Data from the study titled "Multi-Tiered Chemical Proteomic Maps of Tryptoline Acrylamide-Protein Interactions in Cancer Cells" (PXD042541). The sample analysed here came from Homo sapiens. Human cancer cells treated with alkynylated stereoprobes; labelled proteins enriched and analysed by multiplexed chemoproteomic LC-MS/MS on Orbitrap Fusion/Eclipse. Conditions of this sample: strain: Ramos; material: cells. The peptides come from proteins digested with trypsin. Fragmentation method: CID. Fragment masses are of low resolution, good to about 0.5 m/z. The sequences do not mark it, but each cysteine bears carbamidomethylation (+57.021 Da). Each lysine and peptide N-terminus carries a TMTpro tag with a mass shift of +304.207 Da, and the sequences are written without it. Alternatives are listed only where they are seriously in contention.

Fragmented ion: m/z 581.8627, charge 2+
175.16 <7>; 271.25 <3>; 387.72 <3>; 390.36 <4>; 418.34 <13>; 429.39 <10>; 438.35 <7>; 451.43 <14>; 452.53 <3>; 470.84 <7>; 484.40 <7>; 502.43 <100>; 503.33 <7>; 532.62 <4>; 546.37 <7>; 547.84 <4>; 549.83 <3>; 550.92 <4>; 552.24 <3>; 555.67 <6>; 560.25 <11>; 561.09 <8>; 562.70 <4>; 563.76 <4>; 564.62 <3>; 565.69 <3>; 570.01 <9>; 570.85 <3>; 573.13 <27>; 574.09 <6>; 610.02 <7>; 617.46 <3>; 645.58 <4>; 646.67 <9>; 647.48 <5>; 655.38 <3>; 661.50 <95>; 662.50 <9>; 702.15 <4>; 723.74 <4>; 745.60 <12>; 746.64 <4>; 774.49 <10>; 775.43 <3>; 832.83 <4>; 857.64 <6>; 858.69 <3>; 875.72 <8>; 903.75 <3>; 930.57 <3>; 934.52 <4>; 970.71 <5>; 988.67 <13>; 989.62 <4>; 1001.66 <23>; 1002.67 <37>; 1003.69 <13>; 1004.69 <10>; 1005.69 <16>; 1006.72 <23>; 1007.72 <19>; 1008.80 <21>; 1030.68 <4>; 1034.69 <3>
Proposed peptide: LQDLTLR 0.99
Modified residues: only the fixed ones; Monoisotopic mass: 1161.7042 Da; Precursor mass error: +5.7 ppm; Bonds covered: 6 of 6; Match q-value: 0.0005
Interpreted peaks: 502.43 (y4) | 661.50 (b3) | 573.13 (p-18^2) | 988.67 (b6) | 418.34 (b1) | 745.60 (y6) | 774.49 (b4) | 662.50 (b3 iso1) | 875.72 (b5) | 503.33 (y4 iso1) | 484.40 (y4-18) | 546.37 (b2) | 175.16 (y1) | 857.64 (b5-18) | 970.71 (b6-18) | 989.62 (b6 iso1) | 390.36 (a1) | 617.46 (y5) | 775.43 (b4 iso1) | 271.25 (y2-17)